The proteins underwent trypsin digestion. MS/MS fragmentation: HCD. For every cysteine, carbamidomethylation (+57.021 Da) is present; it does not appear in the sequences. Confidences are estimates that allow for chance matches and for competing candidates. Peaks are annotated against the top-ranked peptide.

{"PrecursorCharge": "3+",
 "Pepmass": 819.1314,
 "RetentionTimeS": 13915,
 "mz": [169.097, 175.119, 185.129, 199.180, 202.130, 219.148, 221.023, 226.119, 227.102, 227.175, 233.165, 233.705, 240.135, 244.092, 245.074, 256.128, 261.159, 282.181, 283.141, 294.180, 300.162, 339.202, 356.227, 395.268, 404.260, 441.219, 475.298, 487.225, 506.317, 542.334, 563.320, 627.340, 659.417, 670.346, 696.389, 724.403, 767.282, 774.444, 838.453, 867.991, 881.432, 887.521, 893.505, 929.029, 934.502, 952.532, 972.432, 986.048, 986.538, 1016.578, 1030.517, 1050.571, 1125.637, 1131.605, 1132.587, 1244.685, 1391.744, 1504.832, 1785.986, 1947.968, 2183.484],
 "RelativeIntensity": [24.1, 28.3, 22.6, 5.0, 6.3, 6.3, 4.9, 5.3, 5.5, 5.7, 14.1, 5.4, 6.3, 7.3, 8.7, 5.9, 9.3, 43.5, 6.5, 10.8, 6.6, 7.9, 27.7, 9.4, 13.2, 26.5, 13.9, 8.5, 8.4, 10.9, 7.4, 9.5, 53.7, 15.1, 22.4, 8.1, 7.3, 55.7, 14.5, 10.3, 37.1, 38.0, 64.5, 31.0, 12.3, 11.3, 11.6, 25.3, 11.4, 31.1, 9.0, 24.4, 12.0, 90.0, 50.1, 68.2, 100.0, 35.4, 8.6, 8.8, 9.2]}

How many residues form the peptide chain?
Length: 22 residues.

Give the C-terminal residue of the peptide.
R = arginine.

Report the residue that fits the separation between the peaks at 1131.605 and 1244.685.
That is a gap of 113.080, so it matches leucine or isoleucine (L/I) (residue mass 113.084).

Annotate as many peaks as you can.
175.119 is y1 +R; 404.260 is y3 +TK; 475.298 is y4 +A; 659.417 is y6 +AI; 774.444 is y7 +D; 887.521 is y8 +I; 1016.578 is y9 +E; 1131.605 is y10 +D; 1244.685 is y11 +I; 1391.744 is y12 +F; 696.389 is y12^2+; 1504.832 is y13 +I; 1785.986 is y16 +PAI; 893.505 is y16^2+; 929.029 is y17^2+ +A; 986.048 is y18^2+ +N; 1050.571 is y19^2+ +E; 356.227 is b3 +(carb)-LAK; 300.162 is b5^2+ +EN; 670.346 is b6 +A; 838.453 is b8 +PA; 934.502 is b17^2+; 339.202 is b3-NH3; 169.097 is AP internal; 185.129 is AI internal; 199.180 is II-CO internal; 227.175 is II internal; 233.165 is IF-CO internal; 240.135 is APA internal; 244.092 is EN internal; 245.074 is DE internal; 261.159 is IF internal; 282.181 is PAI internal; 283.141 is NAP internal; 395.268 is PAII internal; 542.334 is PAIIF internal

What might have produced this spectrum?
(carb)-LAKENAPAIIFIDEIDAIATKR
Estimated probability: 0.90
Competing matches: none

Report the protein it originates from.
26S proteasome regulatory subunit 6B (PSMC4, P43686), residues 253 to 274.

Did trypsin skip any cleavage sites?
Yes, 2; the enzyme did not cut after K3 and K21.

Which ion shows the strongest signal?
That peak, m/z 1391.744, is y12: the last 12 residues (FIDEIDAIATKR), charge 1+.